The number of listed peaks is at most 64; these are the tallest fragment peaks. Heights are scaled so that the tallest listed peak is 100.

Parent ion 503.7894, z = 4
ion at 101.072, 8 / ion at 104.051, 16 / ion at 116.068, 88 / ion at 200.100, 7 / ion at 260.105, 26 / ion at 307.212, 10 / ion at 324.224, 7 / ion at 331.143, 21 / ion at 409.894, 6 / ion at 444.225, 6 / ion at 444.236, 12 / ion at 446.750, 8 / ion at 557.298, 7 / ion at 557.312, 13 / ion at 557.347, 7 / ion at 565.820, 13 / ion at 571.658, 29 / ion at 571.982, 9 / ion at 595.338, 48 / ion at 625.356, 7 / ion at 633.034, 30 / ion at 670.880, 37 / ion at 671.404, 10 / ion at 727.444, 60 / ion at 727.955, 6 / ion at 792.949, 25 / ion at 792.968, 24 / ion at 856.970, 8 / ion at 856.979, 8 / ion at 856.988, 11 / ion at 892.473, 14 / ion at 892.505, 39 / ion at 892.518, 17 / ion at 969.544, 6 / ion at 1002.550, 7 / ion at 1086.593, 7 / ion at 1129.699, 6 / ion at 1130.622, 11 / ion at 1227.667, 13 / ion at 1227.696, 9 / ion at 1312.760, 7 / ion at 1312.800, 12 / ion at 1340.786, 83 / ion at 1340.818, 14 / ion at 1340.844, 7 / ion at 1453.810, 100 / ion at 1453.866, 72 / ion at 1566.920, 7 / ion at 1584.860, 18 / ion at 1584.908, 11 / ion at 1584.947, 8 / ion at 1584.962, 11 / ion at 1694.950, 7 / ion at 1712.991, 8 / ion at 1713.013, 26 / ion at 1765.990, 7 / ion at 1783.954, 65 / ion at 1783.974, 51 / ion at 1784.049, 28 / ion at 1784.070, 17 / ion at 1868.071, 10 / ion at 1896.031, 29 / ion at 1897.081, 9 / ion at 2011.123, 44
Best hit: KPVSKMRMATPLLMQALP
Chance of being right: 0.99
PTMs: none; Formula: C89H158N24O22S3; Mass error: +7.0 ppm; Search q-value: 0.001; Precursor neutral mass: 2011.128 Da
Fragment annotation:
imm Q 101.072
imm M 104.051
y1 116.068
int. MQ 260.105
b3-H2O 307.212
int. MQA 331.143
b11+++ 409.894
int. LMQA 444.236
b10-NH3++ 557.298
b10++ 565.820
b15+++ 571.658
b16+++ 595.338
b17+++ 633.034
b12++ 670.880
b6 671.404
b13++ 727.444
b13++ M+1 727.955
b14++ 792.949
b15++ 856.970
b16++ 892.505
b10 1130.622
b11 1227.667
a12 1312.760
b12 1340.786
b13 1453.866
b14-H2O 1566.920
b14 1584.860
b15-H2O 1694.950
b15 1712.991
b16-H2O 1765.990
b16 1783.974
b17 1897.081

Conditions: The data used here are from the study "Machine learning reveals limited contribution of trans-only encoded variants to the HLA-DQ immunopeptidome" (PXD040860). The sample under study is from Homo sapiens. Sample conditions: run type: fraction series; strain: IHW09023; material: HLA-homozygous B lymphoblastoid cells; medium: RPMI with 15% fetal bovine serum and sodium pyruvate; extract: HLA-DQ-bound peptides (SPVL3 antibody affinity eluate); fraction: RP-HPLC fraction 25. Peptides analyzed as is, no protease digest. Data were collected on TripleTOF 5600.